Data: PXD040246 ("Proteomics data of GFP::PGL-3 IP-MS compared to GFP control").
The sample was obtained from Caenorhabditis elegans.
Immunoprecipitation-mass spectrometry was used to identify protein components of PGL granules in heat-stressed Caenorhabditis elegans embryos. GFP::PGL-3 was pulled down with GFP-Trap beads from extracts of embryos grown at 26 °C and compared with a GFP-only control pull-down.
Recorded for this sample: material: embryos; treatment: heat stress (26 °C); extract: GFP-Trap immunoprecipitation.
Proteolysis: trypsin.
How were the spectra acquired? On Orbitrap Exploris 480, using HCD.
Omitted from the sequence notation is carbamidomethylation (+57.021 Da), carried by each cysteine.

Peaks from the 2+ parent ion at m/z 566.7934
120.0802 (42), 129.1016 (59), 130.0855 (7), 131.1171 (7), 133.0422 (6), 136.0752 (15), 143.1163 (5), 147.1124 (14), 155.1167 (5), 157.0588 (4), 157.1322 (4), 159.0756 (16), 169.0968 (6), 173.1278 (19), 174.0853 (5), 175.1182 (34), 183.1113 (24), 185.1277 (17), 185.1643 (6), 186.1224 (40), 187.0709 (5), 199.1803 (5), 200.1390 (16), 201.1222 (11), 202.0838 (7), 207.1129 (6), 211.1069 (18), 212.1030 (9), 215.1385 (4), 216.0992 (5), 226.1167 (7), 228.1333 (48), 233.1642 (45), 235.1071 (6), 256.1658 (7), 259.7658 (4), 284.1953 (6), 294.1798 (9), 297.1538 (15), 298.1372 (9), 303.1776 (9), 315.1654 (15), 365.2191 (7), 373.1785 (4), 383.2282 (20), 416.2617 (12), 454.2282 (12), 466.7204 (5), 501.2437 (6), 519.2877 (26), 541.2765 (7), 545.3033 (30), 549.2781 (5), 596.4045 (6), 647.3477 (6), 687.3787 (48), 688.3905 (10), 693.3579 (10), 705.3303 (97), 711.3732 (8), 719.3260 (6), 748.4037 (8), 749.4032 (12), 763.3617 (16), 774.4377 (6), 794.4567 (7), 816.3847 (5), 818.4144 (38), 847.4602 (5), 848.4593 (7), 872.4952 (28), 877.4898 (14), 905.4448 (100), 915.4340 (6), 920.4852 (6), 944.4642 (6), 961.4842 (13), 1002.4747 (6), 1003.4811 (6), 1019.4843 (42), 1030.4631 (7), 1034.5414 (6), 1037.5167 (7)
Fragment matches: 133.0422 = imm. C(cam), 175.1182 = y1, 200.1390 = a2, 211.1069 = b2-NH3, 228.1333 = b2, 297.1538 = b3-H2O, 298.1372 = b3-NH3, 303.1776 = y2, 315.1654 = b3, 416.2617 = y3, 501.2437 = y8-H2O++, 545.3033 = y4, 705.3303 = y5, 818.4144 = y6, 905.4448 = y7, 1002.4747 = y8-NH3, 1003.4811 = y8-NH3 iso1, 1019.4843 = y8
First choice: LNSLCELQR [99%]
Formula: C46H81N15O16S; Precursor error: +1.4 ppm; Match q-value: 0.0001; Protein's organism: Caenorhabditis elegans; Residues the ladder does not order: none